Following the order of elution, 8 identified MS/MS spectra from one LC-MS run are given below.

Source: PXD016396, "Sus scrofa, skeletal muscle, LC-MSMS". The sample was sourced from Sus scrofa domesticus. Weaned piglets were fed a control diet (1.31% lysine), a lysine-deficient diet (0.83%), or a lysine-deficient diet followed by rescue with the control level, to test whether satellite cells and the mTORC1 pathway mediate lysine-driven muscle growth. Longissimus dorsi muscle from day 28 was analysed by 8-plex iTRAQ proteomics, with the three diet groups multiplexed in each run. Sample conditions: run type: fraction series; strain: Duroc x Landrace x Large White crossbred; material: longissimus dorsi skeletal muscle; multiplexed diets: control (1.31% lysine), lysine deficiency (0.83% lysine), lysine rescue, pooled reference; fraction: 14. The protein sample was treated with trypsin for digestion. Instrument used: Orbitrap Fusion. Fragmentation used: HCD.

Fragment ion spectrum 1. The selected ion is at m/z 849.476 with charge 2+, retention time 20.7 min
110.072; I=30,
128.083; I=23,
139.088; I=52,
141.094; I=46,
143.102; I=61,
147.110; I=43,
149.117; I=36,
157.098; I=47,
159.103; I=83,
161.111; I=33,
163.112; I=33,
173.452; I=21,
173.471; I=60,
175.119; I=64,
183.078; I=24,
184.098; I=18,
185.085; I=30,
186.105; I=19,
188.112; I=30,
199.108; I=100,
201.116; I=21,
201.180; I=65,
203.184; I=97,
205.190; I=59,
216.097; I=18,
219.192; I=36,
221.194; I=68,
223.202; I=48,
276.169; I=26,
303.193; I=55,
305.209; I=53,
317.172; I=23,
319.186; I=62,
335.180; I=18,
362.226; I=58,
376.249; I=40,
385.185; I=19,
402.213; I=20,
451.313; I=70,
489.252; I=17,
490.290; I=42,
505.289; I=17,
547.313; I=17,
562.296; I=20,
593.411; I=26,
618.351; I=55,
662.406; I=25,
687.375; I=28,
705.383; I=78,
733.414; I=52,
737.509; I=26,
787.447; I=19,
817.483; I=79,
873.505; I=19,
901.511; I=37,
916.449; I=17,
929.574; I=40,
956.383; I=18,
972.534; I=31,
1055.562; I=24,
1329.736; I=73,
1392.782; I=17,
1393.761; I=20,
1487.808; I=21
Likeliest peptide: (itraq8)-GQGASPVAM(ox)QK(itraq8)
Reliability: 90%
Could also be: none in contention
Theoretical neutral mass: 1696.9392 Da; Neutral mass: 1696.937 Da; Residues the ladder does not order: G1-Q2, P6-V7, M9-Q10
Peak assignments:
451.313 y1
490.290 b2
547.313 b3
618.351 b4
687.375 b5-H2O
705.383 b5
873.505 a7
901.511 b7
929.574 y6-CH4SO
972.534 b8

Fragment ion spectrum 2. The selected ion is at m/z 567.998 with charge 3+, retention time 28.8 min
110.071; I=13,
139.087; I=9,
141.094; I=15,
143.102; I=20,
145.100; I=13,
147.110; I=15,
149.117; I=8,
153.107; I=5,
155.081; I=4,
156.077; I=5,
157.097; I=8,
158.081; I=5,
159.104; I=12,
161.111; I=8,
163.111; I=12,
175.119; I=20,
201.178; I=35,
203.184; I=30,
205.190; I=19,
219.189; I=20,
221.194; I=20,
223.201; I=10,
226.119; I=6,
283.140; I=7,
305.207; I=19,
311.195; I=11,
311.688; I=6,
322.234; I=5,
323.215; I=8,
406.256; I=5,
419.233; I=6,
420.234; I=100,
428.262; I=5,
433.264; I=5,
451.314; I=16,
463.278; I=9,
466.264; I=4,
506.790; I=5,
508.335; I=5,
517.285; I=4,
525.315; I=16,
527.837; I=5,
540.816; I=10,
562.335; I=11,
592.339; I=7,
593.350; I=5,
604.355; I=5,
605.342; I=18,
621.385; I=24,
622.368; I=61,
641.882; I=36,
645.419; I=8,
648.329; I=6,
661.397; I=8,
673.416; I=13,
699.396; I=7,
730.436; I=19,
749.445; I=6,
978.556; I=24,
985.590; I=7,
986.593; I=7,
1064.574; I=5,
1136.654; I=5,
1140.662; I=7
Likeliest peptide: (itraq8)-DPMK(itraq8)PPGPVR
Reliability: 99%
Could also be: none in contention
Theoretical neutral mass: 1700.9857 Da; Neutral mass: 1700.972 Da; Residues the ladder does not order: G7-V9
Peak assignments:
175.119 y1
311.688 y6^2+
420.234 b1
428.262 y4
517.285 b2
525.315 y5
527.837 y7^2+
540.816 b4^2+
562.335 p-NH3^3+
593.350 y8^2+
605.342 y6-NH3
622.368 y6
641.882 y9^2+
648.329 b3
661.397 internal-PMK(itraq8)

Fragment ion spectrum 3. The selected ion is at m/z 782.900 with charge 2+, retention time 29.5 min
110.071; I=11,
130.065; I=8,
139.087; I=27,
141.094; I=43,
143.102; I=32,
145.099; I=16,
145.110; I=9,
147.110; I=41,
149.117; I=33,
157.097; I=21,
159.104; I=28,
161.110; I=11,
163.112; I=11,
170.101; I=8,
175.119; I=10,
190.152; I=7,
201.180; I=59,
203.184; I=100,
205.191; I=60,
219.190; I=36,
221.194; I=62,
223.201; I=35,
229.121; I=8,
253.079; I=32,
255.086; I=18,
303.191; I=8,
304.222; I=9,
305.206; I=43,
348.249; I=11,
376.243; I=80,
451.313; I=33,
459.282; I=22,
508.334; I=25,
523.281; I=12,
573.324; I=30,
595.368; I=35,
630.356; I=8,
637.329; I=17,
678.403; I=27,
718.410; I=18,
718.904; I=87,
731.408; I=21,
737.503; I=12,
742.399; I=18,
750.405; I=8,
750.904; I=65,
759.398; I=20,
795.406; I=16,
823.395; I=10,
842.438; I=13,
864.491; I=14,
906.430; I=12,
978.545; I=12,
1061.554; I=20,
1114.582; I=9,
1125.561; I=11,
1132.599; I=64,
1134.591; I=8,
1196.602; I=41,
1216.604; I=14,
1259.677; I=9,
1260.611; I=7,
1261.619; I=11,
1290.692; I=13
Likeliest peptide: (itraq8)-AM(ox)NWM(ox)SGK(itraq8)
Reliability: 90%
Could also be: none in contention
Theoretical neutral mass: 1563.7999 Da; Neutral mass: 1563.785 Da; Residues the ladder does not order: none
Peak assignments:
348.249 a1
376.243 b1
451.313 y1
459.282 b2-CH4SO
508.334 y2
523.281 b2
573.324 b3-CH4SO
595.368 y3
637.329 b3
678.403 y4-CH4SO
742.399 y4
750.904 p-CH4SO^2+
759.398 b4-CH4SO
795.406 a4
823.395 b4
906.430 b5-CH4SO
1125.561 y7-CH4SO

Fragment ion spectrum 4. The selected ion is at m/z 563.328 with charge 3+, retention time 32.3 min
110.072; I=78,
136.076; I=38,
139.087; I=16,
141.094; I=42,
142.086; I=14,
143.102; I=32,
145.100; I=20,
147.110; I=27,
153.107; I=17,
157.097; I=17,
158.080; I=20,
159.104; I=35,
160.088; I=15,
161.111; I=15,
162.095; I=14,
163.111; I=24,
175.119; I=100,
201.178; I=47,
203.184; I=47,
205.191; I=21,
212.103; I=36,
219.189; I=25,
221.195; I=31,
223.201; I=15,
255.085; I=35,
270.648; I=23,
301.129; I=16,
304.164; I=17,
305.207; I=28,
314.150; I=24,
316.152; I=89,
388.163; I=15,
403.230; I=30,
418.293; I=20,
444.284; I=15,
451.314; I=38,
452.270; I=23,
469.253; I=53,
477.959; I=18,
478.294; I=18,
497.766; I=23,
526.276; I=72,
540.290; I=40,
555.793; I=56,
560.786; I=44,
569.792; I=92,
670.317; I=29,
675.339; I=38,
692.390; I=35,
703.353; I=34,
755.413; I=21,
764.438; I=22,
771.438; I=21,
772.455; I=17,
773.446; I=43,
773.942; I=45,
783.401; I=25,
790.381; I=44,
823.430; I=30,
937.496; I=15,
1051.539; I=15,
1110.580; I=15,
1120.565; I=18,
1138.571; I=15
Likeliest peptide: (ac)-VDREQLVQK(itraq8)AR
Reliability: 90%
Could also be: none in contention
Theoretical neutral mass: 1686.9684 Da; Protein: Tyrosine 3-monooxygenase/tryptophan 5-monooxygenase activation protein gamma (YWHAG, A0A4X1UM41); Residues: 2-12; Neutral mass: 1686.962 Da; Residues the ladder does not order: R3-Q5, V7-A10
Peak assignments:
142.086 b1
175.119 y1
477.959 y9^3+
478.294 y9^3+ M+1
670.317 b5
783.401 b6
Probable co-eluting peptide: (itraq8)-RPTYDGGSPNLSYHVER, 4+, precursor 563.79. Ions: y2 304.164, y3 403.230, y4 540.290, y5 703.353, y6 790.381

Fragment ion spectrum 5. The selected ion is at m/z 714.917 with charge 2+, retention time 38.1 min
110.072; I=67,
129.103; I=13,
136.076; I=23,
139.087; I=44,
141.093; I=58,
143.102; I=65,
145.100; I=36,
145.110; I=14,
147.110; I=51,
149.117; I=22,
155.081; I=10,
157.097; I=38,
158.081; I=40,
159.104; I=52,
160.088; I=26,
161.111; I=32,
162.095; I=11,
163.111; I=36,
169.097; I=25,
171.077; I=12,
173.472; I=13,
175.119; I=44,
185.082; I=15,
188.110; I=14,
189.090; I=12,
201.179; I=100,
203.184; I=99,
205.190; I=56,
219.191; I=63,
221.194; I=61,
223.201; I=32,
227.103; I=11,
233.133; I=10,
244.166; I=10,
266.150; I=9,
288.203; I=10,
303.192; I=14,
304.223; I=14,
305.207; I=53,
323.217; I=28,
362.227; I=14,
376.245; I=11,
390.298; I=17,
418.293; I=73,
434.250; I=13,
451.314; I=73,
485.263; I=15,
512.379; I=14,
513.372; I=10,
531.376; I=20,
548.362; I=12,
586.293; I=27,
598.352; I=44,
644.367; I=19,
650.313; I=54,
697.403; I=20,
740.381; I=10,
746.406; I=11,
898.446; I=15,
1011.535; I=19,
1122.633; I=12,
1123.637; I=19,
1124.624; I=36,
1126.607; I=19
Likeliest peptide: (itraq8)-ILSAC(cam)EK(itraq8)
Reliability: 85%
Could also be: none in contention
Theoretical neutral mass: 1427.8268 Da; Neutral mass: 1427.819 Da; Residues the ladder does not order: S3-A4, C5-E6
Peak assignments:
305.207 cleaved tag
390.298 a1
418.293 b1
451.314 y1
531.376 b2
740.381 y3
898.446 y5
1011.535 y6

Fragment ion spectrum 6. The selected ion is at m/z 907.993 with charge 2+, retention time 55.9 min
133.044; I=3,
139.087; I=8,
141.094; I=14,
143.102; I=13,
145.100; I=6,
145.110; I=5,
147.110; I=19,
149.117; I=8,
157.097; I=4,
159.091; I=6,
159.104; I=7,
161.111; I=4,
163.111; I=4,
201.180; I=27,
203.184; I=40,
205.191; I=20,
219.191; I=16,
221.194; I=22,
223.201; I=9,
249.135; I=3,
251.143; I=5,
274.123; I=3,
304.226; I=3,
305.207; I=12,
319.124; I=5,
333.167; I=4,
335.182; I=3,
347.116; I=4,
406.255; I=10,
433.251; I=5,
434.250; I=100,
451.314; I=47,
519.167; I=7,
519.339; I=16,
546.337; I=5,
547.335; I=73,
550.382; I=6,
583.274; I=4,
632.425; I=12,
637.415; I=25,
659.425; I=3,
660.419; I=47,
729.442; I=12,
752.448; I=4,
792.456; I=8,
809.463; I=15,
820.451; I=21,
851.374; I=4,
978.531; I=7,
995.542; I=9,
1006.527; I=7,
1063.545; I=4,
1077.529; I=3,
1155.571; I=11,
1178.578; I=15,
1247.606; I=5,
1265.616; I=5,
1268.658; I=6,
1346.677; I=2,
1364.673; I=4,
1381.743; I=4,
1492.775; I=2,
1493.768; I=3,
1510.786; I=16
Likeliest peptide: (itraq8)-ELIC(cam)WGDSVK(itraq8)
Reliability: 99%
Could also be: none in contention
Theoretical neutral mass: 1813.9858 Da; Neutral mass: 1813.971 Da; Residues the ladder does not order: none
Peak assignments:
133.044 imm. C(cam)
159.091 imm. W
274.123 internal-IC(cam)
347.116 internal-C(cam)W
406.255 a1
434.250 b1
451.314 y1
519.339 a2
547.335 b2
550.382 y2
632.425 a3
637.415 y3
660.419 b3
752.448 y4
792.456 a4
809.463 y5
820.451 b4
978.531 a5
995.542 y6
1006.527 b5
1063.545 b6
1155.571 y7
1178.578 b7
1247.606 b8-H2O
1265.616 b8
1268.658 y8
1346.677 b9-H2O
1364.673 b9
1381.743 y9

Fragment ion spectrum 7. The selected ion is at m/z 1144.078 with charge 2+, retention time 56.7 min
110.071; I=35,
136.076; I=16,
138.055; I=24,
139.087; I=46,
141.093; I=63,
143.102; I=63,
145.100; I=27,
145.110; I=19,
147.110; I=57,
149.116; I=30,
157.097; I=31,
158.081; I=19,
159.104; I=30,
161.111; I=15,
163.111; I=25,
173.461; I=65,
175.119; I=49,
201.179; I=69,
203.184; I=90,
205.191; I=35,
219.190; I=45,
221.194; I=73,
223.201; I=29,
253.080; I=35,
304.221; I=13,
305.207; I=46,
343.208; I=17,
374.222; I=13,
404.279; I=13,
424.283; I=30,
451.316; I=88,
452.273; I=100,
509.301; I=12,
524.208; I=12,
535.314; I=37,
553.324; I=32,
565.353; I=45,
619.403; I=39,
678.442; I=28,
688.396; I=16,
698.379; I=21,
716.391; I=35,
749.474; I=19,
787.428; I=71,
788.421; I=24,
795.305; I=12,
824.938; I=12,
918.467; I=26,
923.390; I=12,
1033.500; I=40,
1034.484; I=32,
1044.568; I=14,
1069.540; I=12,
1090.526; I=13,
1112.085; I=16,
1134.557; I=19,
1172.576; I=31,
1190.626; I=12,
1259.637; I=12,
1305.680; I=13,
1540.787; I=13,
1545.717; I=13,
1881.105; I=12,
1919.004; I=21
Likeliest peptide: (itraq8)-FTYAMDTM(ox)EQALNK(itraq8)
Reliability: 99%
Could also be: none in contention
Theoretical neutral mass: 2286.1486 Da; Neutral mass: 2286.141 Da; Residues the ladder does not order: M8-Q10
Peak assignments:
136.076 imm. Y
424.283 a1
451.316 y1
452.273 b1
535.314 b2-H2O
553.324 b2
565.353 y2
678.442 y3
688.396 a3
698.379 b3-H2O
716.391 b3
749.474 y4
787.428 b4
918.467 b5
1033.500 b6
1134.557 b7
1305.680 y9-CH4SO
1545.717 b11-CH4SO

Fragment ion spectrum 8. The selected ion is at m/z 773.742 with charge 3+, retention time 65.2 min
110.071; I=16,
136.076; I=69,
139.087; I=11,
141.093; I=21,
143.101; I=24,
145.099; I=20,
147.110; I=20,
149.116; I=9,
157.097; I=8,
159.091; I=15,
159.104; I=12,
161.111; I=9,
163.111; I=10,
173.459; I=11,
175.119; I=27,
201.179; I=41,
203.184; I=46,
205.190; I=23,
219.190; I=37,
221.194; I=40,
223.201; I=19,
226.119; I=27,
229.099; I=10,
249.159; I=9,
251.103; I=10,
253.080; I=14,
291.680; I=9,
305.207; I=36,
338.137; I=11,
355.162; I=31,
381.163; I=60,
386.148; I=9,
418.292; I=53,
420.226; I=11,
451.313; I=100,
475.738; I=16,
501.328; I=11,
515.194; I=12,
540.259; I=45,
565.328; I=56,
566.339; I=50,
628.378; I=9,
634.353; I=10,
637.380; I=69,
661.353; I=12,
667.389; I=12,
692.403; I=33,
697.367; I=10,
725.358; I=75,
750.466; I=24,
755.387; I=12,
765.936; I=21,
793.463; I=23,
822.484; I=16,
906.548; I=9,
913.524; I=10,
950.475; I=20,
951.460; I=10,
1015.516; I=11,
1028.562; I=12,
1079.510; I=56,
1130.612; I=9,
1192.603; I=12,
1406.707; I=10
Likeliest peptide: (itraq8)-LM(ox)C(cam)PQEIVDYIADK(itraq8)
Reliability: 99%
Could also be: none in contention
Theoretical neutral mass: 2318.2112 Da; Neutral mass: 2318.204 Da; Residues the ladder does not order: P4-Q5
Peak assignments:
136.076 imm. Y
226.119 internal-PQ
355.162 internal-PQE
386.148 internal-C(cam)PQ
418.292 b1
451.313 y1
501.328 b2-CH4SO
565.328 b2
566.339 y2
637.380 y3
697.367 a3
725.358 b3
750.466 y4
913.524 y5
950.475 b5
951.460 y13^2+
1015.516 b6-CH4SO
1028.562 y6
1079.510 b6
1192.603 b7
1406.707 b9